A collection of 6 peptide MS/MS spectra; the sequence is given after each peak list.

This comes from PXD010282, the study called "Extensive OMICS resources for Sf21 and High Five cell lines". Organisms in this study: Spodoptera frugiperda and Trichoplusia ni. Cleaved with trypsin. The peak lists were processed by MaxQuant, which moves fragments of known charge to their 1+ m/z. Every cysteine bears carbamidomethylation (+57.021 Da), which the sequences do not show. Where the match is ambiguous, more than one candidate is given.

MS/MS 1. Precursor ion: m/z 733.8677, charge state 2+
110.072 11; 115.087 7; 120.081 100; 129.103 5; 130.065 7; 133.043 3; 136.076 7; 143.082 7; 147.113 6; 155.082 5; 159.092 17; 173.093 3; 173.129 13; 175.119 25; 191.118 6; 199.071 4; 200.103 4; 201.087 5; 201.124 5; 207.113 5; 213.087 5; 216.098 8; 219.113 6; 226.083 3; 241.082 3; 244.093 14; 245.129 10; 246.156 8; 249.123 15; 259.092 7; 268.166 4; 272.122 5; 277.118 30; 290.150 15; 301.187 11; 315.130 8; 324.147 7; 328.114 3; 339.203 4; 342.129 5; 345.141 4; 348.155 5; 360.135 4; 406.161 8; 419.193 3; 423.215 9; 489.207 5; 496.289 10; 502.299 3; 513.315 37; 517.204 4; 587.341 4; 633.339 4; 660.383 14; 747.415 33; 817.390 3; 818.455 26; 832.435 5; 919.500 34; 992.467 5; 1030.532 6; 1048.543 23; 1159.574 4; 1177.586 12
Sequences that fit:
#1 AAFEETASFPGIAR (0.99)
Interpreted peaks: 115.09: a2; 120.08: immonium F; 143.08: b2; 155.08: int PG; 173.09: int TA; 175.12: y1; 191.12: int AF-CO; 219.11: int AF; 241.08: int EE-H2O; 245.13: int FP; 246.16: y2; 249.12: int FE-CO; 259.09: int EE; 268.17: int PGI; 277.12: int FE; 290.15: b3; 339.20: int PGIA; 348.16: int AFE; 406.16: int FEE; 419.19: b4; 496.29: y5-NH3; 513.32: y5; 660.38: y6; 747.42: y7; 818.46: y8; 919.50: y9; 1030.53: y10-H2O; 1048.54: y10; 1159.57: y11-H2O; 1177.59: y11

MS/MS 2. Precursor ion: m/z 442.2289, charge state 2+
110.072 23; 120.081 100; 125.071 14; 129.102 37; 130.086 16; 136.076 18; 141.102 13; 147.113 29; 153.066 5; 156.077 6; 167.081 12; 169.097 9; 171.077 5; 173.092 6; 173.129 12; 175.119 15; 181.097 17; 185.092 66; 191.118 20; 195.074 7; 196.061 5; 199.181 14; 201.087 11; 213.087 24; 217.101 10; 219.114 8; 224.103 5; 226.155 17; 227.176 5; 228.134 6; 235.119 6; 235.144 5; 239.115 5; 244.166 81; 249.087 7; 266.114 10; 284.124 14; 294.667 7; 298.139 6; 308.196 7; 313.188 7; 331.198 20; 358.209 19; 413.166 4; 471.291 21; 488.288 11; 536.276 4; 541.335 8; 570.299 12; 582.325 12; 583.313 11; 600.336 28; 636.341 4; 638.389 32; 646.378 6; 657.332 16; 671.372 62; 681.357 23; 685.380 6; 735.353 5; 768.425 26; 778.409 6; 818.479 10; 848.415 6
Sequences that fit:
#1 DPAELNPK (0.99)
Interpreted peaks: 129.10: y1-H2O; 130.09: y1-NH3; 141.10: int PA-CO; 147.11: y1; 169.10: int PA; 173.09: int AE-CO; 185.09: a2; 195.07: b2-H2O; 201.09: int AE; 213.09: b2; 226.16: y2-H2O; 228.13: int LN; 244.17: y2; 266.11: b3-H2O; 284.12: b3; 298.14: int PAE; 358.21: y3; 413.17: b4; 471.29: y4; 582.33: y5-H2O; 583.31: y5-NH3; 600.34: y5; 671.37: y6; 768.43: y7

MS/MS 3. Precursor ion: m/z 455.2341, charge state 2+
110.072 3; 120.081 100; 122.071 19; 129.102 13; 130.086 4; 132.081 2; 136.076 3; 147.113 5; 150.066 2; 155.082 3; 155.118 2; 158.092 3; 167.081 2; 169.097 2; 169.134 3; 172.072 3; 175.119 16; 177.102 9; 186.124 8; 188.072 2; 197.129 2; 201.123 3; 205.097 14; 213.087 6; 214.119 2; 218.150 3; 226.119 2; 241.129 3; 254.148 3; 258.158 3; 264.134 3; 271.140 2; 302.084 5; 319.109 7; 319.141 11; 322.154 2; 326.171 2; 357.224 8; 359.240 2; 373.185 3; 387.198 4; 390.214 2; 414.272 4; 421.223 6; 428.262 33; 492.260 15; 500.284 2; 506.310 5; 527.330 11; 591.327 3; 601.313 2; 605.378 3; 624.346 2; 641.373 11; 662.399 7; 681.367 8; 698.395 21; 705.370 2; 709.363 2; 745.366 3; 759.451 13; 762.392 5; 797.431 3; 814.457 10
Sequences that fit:
#1 FGNVAVM(+15.99)R (0.99)
Interpreted peaks: 120.08: immonium F; 158.09: y1-NH3; 172.07: int GN; 175.12: y1; 177.10: a2; 186.12: int NV-CO; 205.10: b2; 214.12: int NV; 258.16: y2-CH4SO; 271.14: int GNV; 319.14: b3; 322.15: y2; 357.22: y3-CH4SO; 373.19: y7-NH3(2+); 421.22: y3; 428.26: y4-CH4SO; 492.26: y4; 527.33: y5-CH4SO; 591.33: y5; 641.37: y6-CH4SO; 698.40: y7-CH4SO; 705.37: y6; 745.37: y7-NH3; 762.39: y7

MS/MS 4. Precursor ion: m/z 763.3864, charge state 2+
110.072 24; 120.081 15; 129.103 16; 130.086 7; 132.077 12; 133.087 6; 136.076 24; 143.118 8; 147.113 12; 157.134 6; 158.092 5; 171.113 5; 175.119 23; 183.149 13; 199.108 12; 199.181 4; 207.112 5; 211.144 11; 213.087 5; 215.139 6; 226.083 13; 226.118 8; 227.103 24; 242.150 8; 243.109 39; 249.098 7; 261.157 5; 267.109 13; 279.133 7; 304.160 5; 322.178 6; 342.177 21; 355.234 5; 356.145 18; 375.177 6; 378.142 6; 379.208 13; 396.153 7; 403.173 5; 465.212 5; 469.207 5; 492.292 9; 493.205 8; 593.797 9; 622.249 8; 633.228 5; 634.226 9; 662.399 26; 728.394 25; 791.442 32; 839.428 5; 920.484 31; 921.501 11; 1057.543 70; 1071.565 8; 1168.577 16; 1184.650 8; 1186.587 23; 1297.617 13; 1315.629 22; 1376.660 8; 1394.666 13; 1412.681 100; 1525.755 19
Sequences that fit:
#1 IPEEHEEGLLGFR (0.99)
Interpreted peaks: 110.07: immonium H; 120.08: immonium F; 143.12: int GL-CO; 158.09: y1-NH3; 171.11: int GL; 175.12: y1; 183.15: a2; 199.11: int PE-CO; 211.14: b2; 227.10: int PE; 249.10: int EH-H2O; 267.11: int EH; 322.18: b3-H2O; 356.15: int PEE; 378.14: int EEH-H2O; 379.21: y3; 396.15: int EEH; 492.29: y4; 493.21: int PEEH; 593.80: y10(2+); 622.25: int PEEHE; 662.40: y6; 791.44: y7; 920.48: y8; 1057.54: y9; 1168.58: y10-H2O; 1186.59: y10; 1297.62: y11-H2O; 1315.63: y11; 1394.67: y12-H2O; 1412.68: y12

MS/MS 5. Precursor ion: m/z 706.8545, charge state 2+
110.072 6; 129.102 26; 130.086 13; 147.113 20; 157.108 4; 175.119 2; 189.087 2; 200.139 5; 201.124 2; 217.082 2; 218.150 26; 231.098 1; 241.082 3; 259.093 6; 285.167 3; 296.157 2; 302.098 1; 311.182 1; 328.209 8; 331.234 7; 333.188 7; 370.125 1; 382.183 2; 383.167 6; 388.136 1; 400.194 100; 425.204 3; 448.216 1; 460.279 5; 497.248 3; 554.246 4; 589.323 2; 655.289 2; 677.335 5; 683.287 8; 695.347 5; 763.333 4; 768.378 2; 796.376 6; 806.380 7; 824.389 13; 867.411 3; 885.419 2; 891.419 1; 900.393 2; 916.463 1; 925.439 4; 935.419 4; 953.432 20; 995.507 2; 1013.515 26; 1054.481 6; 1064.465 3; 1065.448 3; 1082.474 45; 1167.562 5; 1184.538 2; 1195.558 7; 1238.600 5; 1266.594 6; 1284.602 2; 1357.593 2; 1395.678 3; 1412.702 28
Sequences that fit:
#1 RQDPPTEEEIAK (0.99)
Interpreted peaks: 129.10: y1-H2O; 130.09: y1-NH3; 147.11: y1; 200.14: y2-H2O; 201.12: y2-NH3; 218.15: y2; 231.10: int TE; 241.08: int EE-H2O; 259.09: int EE; 285.17: b2; 331.23: y3; 370.13: int EEE-H2O; 382.18: b3-H2O; 383.17: b3-NH3; 388.14: int EEE; 400.19: b3; 425.20: int PPTE; 460.28: y4; 497.25: b4; 554.25: int PPTEE; 589.32: y5; 677.34: b6-H2O; 683.29: int PPTEEE; 695.35: b6; 806.38: b7-H2O; 824.39: b7; 916.46: y8; 925.44: a8; 935.42: b8-H2O; 953.43: b8; 995.51: y9-H2O; 1013.52: y9; 1054.48: a9; 1064.47: b9-H2O; 1065.45: b9-NH3; 1082.47: b9; 1167.56: a10; 1195.56: b10; 1238.60: y11-H2O; 1266.59: b11; 1412.70: parent

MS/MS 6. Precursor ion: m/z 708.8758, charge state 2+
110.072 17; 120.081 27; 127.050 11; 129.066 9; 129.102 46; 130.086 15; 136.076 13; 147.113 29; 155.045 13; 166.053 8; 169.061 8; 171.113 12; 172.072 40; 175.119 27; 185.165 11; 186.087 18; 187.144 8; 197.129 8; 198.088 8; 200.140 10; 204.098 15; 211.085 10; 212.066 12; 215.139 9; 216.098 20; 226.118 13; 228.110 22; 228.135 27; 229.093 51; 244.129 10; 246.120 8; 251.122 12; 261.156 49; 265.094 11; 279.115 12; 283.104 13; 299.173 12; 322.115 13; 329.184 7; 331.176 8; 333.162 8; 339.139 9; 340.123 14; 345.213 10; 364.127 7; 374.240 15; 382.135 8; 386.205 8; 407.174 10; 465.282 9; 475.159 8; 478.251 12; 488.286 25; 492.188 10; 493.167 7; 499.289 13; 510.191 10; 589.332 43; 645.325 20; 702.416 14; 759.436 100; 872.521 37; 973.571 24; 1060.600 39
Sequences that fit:
#1 GNGQSTIGLTNLNK (0.99)
Interpreted peaks: 129.10: y1-H2O; 130.09: y1-NH3; 147.11: y1; 155.05: b2-NH3; 171.11: int IG; 172.07: b2; 186.09: int GQ; 187.14: int TI-CO; 197.13: int TI-H2O; 198.09: int QS-H2O; 200.14: int NL-CO; 211.09: b3-H2O; 212.07: b3-NH3; 215.14: int TI; 216.10: int QS; 228.14: int NL; 229.09: b3; 244.13: y2-NH3; 261.16: y2; 329.18: int LTN; 339.14: b4-H2O; 340.12: b4-NH3; 374.24: y3; 386.21: int GLTN; 488.29: y4; 589.33: y5; 702.42: y6; 759.44: y7; 872.52: y8; 973.57: y9; 1060.60: y10